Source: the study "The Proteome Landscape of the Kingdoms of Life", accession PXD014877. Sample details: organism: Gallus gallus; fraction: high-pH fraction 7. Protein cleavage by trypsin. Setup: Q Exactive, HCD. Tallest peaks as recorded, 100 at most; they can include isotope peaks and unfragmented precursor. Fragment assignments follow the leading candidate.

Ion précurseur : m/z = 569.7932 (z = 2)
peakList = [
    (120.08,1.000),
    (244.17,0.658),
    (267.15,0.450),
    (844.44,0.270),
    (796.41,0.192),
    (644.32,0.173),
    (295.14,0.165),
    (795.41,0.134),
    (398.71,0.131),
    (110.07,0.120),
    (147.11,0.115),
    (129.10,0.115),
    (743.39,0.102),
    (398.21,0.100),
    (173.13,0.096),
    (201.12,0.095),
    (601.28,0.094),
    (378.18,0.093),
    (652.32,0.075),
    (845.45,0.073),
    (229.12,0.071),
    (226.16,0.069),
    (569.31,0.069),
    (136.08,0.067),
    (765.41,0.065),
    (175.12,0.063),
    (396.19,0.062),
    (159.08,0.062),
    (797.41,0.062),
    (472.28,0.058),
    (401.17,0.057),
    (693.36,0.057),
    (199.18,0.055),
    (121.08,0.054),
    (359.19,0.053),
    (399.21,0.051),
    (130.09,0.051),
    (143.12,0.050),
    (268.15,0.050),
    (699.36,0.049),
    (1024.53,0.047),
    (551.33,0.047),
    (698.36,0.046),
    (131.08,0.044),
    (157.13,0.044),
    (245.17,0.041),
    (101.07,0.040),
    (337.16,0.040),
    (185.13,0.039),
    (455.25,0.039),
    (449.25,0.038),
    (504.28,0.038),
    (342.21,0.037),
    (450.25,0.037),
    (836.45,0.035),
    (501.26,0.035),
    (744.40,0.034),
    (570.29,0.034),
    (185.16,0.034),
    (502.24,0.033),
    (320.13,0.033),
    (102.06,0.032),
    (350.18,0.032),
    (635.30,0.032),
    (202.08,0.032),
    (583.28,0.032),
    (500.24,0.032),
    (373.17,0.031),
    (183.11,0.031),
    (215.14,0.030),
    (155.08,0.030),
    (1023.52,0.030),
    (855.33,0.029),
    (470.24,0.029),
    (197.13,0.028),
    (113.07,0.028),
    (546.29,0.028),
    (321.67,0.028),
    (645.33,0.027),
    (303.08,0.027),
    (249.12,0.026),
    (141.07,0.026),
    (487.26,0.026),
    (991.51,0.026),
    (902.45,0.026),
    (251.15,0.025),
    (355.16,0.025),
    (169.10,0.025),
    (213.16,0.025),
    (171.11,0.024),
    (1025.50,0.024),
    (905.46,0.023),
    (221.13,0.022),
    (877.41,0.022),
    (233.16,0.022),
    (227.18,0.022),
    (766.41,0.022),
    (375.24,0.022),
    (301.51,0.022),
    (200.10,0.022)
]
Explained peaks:
y1 +K	147.11
y2 +P	244.17
y3 +D	359.19
y4 +I	472.28
y6 +GD	644.32
y7 +V	743.39
y8 +T	844.44
y9 +F	991.51
b2 +FF	295.14
b3 +T	396.19
y1-H2O	129.10
y1-NH3	130.09
y2-H2O	226.16
y4-NH3	455.25
y9-H2O 2+	487.26
b3-H2O	378.18
b8-H2O	877.41
a2	267.15
TV-CO internal	173.13
TV-H2O internal	183.11
TV internal	201.12
FT-CO internal	221.13
DI internal	229.12
FT internal	249.12
TVGD internal	373.17
GDID internal	401.17
immonium F	120.08
immonium F M+1	121.08
y2 M+1	245.17
a2 M+1	268.15
y6 M+1	645.33
y7 M+1	744.40
y8 M+1	845.45
Best candidate: FFTVGDIDPK, 0.99
PTMs: none; Monoisotopic mass: 1137.5706 Da; Error: +1.1 ppm; Bonds covered: 8 of 9; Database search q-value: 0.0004; Species: Gallus gallus; Observed mass: 1137.572 Da; Residues whose order the peaks leave open: G5-D6